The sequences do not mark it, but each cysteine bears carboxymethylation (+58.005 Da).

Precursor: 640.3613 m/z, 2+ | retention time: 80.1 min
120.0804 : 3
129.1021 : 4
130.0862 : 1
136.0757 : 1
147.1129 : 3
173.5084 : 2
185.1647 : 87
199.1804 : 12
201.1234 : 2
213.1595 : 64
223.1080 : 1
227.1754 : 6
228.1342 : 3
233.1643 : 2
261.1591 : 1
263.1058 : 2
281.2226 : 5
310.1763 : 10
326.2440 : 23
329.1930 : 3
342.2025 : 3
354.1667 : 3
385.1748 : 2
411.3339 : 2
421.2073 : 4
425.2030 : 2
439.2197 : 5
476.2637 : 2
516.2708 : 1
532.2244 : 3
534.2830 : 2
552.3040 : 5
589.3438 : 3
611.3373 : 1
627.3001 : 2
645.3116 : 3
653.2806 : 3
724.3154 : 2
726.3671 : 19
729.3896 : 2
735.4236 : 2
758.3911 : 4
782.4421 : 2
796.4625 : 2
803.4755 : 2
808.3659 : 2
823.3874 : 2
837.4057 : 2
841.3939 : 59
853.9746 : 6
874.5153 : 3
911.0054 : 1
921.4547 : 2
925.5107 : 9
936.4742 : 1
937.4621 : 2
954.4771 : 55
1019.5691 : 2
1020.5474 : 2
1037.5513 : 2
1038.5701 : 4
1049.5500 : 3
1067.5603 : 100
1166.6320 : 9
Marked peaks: 147.11 [y1 +K], 310.18 [y2 +Y], 439.22 [y3 +E], 552.30 [y4 +L], 726.37 [y6 +SS], 841.39 [y7 +D], 954.48 [y8 +L], 1067.56 [y9 +L], 534.28 [y9++], 1166.63 [y10 +V], 213.16 [b2 +IV], 326.24 [b3 +L], 129.10 [y1-H2O], 130.09 [y1-NH3], 421.21 [y3-H2O], 823.39 [y7-H2O], 936.47 [y8-H2O], 1049.55 [y9-H2O], 185.16 [a2], 199.18 [int(LL-CO)], 201.12 [int(SL)], 227.18 [int(LL)], 342.20 [int(LLD)], 136.08 [immonium Y]
Top hit: IVLLDSSLEYK
Estimated confidence: 0.99
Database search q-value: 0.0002 | Observed mass: 1278.708 Da

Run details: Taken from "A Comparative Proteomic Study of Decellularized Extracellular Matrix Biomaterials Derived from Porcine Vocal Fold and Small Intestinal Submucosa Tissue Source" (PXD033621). The sample was sourced from Sus scrofa. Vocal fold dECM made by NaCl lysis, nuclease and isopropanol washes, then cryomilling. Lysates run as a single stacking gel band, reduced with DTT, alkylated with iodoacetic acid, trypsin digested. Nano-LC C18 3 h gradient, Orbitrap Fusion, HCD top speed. Proteins were proteolysed with trypsin. MS instrument: Orbitrap Fusion.